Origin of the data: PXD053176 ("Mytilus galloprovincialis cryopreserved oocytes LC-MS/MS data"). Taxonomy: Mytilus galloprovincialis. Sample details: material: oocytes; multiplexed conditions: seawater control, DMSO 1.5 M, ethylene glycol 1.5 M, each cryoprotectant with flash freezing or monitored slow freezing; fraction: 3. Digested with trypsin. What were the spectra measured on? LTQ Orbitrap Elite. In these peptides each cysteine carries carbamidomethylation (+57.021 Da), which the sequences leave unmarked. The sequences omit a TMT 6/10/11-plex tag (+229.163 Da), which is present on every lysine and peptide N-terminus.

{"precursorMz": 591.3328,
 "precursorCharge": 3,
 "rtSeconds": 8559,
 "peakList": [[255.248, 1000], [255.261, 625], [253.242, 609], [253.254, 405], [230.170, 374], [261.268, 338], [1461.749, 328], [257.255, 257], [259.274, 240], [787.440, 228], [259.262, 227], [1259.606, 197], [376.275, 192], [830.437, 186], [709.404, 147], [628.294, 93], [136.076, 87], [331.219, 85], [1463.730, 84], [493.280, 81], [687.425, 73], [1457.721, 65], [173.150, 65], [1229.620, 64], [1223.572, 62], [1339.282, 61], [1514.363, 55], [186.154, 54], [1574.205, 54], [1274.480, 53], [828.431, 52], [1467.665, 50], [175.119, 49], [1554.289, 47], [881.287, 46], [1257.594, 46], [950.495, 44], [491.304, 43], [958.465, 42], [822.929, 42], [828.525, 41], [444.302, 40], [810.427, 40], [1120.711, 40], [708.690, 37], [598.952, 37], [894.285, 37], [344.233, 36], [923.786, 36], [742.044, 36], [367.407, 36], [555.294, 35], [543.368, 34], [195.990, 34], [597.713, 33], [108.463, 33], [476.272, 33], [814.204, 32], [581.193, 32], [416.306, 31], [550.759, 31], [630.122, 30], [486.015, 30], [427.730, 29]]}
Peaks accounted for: 230.17 = tag ion | 787.44 = b(5) | 376.28 = y(1) | 709.40 = y(4) | 136.08 = imm. Y | 331.22 = b(1) | 493.28 = y(6)++ | 1229.62 = y(8) | 950.50 = b(6) | 444.30 = b(2) | 543.37 = b(3) | 416.31 = a(2)
Rank 1: TIVEDYIPVDK with a sodium ion in place of a proton (+21.982 Da); the site is not settled
Confidence in the match: 40%
Also possible: anything else 60%
Measured neutral mass: 1770.977 Da